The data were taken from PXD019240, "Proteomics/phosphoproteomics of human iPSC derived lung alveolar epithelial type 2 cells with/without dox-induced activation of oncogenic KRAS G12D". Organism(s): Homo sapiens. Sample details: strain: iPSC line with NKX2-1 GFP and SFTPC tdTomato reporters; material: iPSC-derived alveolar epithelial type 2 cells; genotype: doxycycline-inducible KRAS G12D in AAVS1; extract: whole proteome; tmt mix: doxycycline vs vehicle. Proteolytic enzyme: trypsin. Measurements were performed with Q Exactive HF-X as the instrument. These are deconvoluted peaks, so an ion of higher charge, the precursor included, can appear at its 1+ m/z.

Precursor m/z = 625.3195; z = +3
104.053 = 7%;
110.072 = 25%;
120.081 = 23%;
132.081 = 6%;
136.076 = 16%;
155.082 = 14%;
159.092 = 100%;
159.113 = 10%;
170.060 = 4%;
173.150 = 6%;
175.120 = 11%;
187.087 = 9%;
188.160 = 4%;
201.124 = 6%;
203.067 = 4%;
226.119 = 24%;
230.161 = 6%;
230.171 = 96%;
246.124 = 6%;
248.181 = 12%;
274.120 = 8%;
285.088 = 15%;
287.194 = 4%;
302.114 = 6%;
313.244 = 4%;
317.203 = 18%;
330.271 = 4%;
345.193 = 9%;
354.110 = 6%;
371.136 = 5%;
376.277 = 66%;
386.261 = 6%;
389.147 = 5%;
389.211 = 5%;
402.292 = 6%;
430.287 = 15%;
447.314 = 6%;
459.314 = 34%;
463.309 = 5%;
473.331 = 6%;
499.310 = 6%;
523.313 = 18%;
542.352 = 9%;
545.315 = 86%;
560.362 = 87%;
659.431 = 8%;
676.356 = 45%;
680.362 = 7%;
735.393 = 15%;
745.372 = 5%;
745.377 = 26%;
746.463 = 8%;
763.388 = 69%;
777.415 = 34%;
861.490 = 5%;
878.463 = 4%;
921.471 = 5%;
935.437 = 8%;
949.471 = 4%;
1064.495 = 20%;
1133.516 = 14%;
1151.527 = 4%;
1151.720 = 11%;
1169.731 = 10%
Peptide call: [TMT6plex]-SIDMSWDSVTM[Oxidation]K[TMT6plex]
Est. probability: 0.99
Also possible: nothing close
PTMs: a TMT 6/10/11-plex tag on the N-terminus, oxidation on M11 and a TMT 6/10/11-plex tag on K12 | Elemental formula: C75[13C]8H134N16[15N]2O26S2 | Calculated mass: 1872.9367 Da | Intensity explained: 70% | Cleavages seen: 10 of 11 | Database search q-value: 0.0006 | Species: Homo sapiens
Ions assigned:
104.053 = 7% = imm(M);
110.072 = 25% = unassigned;
120.081 = 23% = unassigned;
132.081 = 6% = unassigned;
136.076 = 16% = unassigned;
155.082 = 14% = unassigned;
159.092 = 100% = imm(W);
159.113 = 10% = unassigned;
170.060 = 4% = unassigned;
173.150 = 6% = unassigned;
175.120 = 11% = unassigned;
187.087 = 9% = unassigned;
188.160 = 4% = unassigned;
201.124 = 6% = int VT;
203.067 = 4% = int DS;
226.119 = 24% = unassigned;
230.161 = 6% = unassigned;
230.171 = 96% = tag ion;
246.124 = 6% = int SW-CO;
248.181 = 12% = unassigned;
274.120 = 8% = int SW;
285.088 = 15% = unassigned;
287.194 = 4% = unassigned;
302.114 = 6% = int WD;
313.244 = 4% = unassigned;
317.203 = 18% = b1;
330.271 = 4% = unassigned;
345.193 = 9% = unassigned;
354.110 = 6% = unassigned;
371.136 = 5% = int SWD-H2O;
376.277 = 66% = y1;
386.261 = 6% = unassigned;
389.147 = 5% = int SWD;
389.211 = 5% = unassigned;
402.292 = 6% = a2;
430.287 = 15% = b2;
447.314 = 6% = unassigned;
459.314 = 34% = y2-CH4SO;
463.309 = 5% = unassigned;
473.331 = 6% = unassigned;
499.310 = 6% = unassigned;
523.313 = 18% = y2;
542.352 = 9% = unassigned;
545.315 = 86% = b3;
560.362 = 87% = y3-CH4SO;
659.431 = 8% = y4-CH4SO;
676.356 = 45% = b4;
680.362 = 7% = unassigned;
735.393 = 15% = a5;
745.372 = 5% = unassigned;
745.377 = 26% = b5-H2O;
746.463 = 8% = y5-CH4SO;
763.388 = 69% = b5;
777.415 = 34% = unassigned;
861.490 = 5% = y6-CH4SO;
878.463 = 4% = unassigned;
921.471 = 5% = a6;
935.437 = 8% = unassigned;
949.471 = 4% = b6;
1064.495 = 20% = b7;
1133.516 = 14% = b8-H2O;
1151.527 = 4% = b8;
1151.720 = 11% = unassigned;
1169.731 = 10% = unassigned